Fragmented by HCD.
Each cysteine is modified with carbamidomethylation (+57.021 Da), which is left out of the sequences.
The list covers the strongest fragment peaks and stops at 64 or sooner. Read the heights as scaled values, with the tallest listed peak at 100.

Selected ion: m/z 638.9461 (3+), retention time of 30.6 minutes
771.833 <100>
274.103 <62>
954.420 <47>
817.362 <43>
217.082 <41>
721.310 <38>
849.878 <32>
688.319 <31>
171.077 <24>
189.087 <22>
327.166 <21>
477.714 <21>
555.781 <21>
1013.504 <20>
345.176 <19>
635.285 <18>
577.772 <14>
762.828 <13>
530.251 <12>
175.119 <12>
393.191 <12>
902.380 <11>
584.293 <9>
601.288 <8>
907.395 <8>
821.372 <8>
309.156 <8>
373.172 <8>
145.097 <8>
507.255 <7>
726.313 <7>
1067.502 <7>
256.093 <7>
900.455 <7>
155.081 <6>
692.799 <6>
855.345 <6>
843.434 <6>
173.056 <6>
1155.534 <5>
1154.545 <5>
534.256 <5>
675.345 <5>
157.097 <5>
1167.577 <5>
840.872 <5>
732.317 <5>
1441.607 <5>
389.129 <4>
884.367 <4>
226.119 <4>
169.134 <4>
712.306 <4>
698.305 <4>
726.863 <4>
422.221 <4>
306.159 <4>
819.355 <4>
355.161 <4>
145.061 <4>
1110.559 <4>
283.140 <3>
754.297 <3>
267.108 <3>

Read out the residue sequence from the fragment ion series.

With m/z 638.9461 and charge 3+, the precursor has a neutral mass of 1913.816 Da.

y series, C-terminal end first, starting from the mass of water plus a proton (19.018):
y1 175.119: +156.101 = R
y2 306.159: +131.040 = M
y3 393.191: +87.032 = S
y4 530.251: +137.060 = H
y5 601.288: +71.037 = A
y6 688.319: +87.031 = S
y7 817.362: +129.043 = E
y8 954.420: +137.058 = H
y9 1067.502: +113.082 = L/I
y10 1154.545: +87.043 = S
y(n) 1441.607: +287.062 = a gap that this step does not resolve
Going from the last y ion to the whole peptide (MH+): 473.22 = a gap that this step does not resolve

With a proton (1.007) as the starting point, the b ladder from the N-terminus reads:
b2 217.082: +216.075 = a gap that may be D + T, or E + S (this step gives no order)
b3 274.103: +57.021 = G
b4 373.172: +99.069 = V

Joining the ladders at b 373.172 and y 1441.607: 101.05 = T

Together the steps give <216.075>GVT<287.062>SLHESAHSMR, with each open stretch written as its mass. L is written for L/I.

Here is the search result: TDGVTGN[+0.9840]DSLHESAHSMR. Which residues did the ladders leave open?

216.075: TD, 216.075 by calculation
287.062: GN[+0.9840]D, 287.075 by calculation
The peptide's calculated mass is 1913.817 Da.

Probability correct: 0.99
Explained peaks: {"internal-DG-CO": 145.061, "internal-GV": 157.097, "internal-DG": 173.056, "y1": 175.119, "a2": 189.087, "b2": 217.082, "b3-H2O": 256.093, "internal-HE": 267.108, "b3": 274.103, "y2": 306.159, "a4": 345.176, "b4-H2O": 355.161, "b4": 373.172, "internal-TGN[+0.9840]D": 389.129, "y3": 393.191, "y8^2": 477.714, "y4": 530.251, "y9^2": 534.256, "y10^2": 577.772, "y5": 601.288, "y11^2": 635.285, "y6": 688.319, "y12^2": 692.799, "y13-H2O^2": 712.306, "y13^2": 721.310, "y14-H2O^2": 762.828, "y14^2": 771.833, "y7": 817.362, "y15^2": 821.372, "y16-H2O^2": 840.872, "y16^2": 849.878, "y17^2": 907.395, "y8": 954.420, "y9": 1067.502, "y10": 1154.545, "y13": 1441.607}